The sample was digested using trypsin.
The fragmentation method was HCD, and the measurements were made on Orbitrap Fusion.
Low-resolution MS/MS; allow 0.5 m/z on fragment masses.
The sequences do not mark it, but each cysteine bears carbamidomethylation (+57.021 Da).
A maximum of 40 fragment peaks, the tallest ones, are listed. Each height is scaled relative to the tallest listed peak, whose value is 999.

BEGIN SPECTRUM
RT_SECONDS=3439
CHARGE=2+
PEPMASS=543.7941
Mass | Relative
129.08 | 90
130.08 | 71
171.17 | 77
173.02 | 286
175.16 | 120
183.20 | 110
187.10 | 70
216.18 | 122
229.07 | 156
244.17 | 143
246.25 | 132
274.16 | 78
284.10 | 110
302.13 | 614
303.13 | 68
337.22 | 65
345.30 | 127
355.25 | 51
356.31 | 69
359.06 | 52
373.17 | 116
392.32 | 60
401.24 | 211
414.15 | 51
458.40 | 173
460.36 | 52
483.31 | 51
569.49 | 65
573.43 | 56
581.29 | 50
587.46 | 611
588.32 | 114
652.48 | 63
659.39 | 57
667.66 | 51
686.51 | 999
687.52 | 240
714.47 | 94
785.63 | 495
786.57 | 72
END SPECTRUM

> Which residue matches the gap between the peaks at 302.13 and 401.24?
Observed difference: 99.11. Matching residue: valine (V). Residue mass: 99.07.

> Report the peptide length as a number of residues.
The peptide is 10 residues long.

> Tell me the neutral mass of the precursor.
1085.574 Da, calculated as (m/z − 1.00728) × 2.

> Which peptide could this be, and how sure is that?
- DGEVVELVAR, probability 99%

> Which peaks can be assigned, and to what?
175.16 y1, 246.25 y2, 345.30 y3, 458.40 y4, 587.46 y5, 686.51 y6, 785.63 y7, 173.02 b2, 302.13 b3, 401.24 b4, 569.49 y5-H2O, 284.10 b3-H2O, 483.31 b5-NH3, 274.16 a3, 373.17 a4, 714.47 a7, 588.32 y5+i, 687.52 y6+i, 786.57 y7+i